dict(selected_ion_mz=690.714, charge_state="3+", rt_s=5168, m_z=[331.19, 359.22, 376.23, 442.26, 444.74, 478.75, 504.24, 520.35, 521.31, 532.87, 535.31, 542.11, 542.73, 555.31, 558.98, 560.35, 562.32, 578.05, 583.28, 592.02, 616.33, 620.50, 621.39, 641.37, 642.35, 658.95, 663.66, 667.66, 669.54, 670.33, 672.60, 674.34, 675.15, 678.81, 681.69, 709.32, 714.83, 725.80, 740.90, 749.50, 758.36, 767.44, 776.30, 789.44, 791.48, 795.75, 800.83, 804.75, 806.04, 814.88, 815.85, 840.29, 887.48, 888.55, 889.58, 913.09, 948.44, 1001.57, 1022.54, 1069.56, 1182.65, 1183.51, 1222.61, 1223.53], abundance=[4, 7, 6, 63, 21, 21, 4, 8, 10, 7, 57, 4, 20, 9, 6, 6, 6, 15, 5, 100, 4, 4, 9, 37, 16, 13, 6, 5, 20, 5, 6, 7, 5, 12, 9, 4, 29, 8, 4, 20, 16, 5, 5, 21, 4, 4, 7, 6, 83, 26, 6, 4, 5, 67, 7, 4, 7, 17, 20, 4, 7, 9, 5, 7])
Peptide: [+229.1629]-EHSSTANIIVM[+15.9949]SLPVAR, high
Elemental formula: C86[13C]4H153N24[15N]O28S | Bonds covered: 11 of 16 | Source protein: Solute carrier family 12 member 2 (SLC12A2, P55011) | Protein positions: 1158-1174
Annotated peaks: b9(2+) 592.02; b13-18(2+) 806.04; y8 888.55; y4 442.26; b8(2+) 535.31; b10(2+) 641.37; b11(2+) 714.83; b13(2+) 814.88; y8(2+) 444.74; y7 789.44; b7(2+) 478.75; b12-18(2+) 749.50; y9 1001.57; b12(2+) 758.36; y5 555.31; b16(2+) 948.44; b9 1182.65; y8 13C 889.58; b1 359.22; b3 583.28; a1 331.19; b15(2+) 913.09; b8 1069.56

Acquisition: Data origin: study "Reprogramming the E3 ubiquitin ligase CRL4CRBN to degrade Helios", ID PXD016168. Sample from Homo sapiens. Sample conditions: run type: fraction series; strain: Jurkat; material: cells; health: T-cell acute lymphoblastic leukemia cell line; time: 4 hours; tmt channels: vehicle (DMSO) x3, ALV1 1 µM, ALV2 1 µM; fraction: 6. Digestion protease: trypsin. The fragmentation method was CID, and the measurements were made on Orbitrap Fusion Lumos. Low-resolution MS/MS; allow 0.5 m/z on fragment masses.